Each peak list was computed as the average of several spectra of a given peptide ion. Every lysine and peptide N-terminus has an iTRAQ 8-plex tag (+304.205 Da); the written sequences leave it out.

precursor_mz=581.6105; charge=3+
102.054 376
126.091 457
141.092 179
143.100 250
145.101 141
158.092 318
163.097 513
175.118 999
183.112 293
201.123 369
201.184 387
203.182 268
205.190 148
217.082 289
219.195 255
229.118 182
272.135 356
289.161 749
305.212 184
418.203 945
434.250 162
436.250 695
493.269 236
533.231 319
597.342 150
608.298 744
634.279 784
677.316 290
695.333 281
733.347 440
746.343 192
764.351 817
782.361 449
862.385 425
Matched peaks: 175.118 = y1, 418.203 = y3, 764.351 = b5-18, 634.279 = y5, 289.161 = y2, 608.298 = b3, 436.250 = b1, 782.361 = b5, 733.347 = y6, 862.385 = y7, 102.054 = Imm-E, 201.123 = int. VT, 272.135 = y2-17, 533.231 = y4, 158.092 = y1-17, 183.112 = int. VT-18, 677.316 = b4-18, 217.082 = int. TD, 695.333 = b4, 493.269 = b2, 305.212 = whole tag, 229.118 = int. VE
Peptide: MGDSSVEVTDENR (99%)
Monoisotopic mass: 1741.8095 Da
Protein: FAM10 family protein At4g22670 (At4g22670, Q93YR3)
Organism: Arabidopsis thaliana

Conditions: In terms of species, the sample is from Arabidopsis thaliana. Fragmentation: HCD.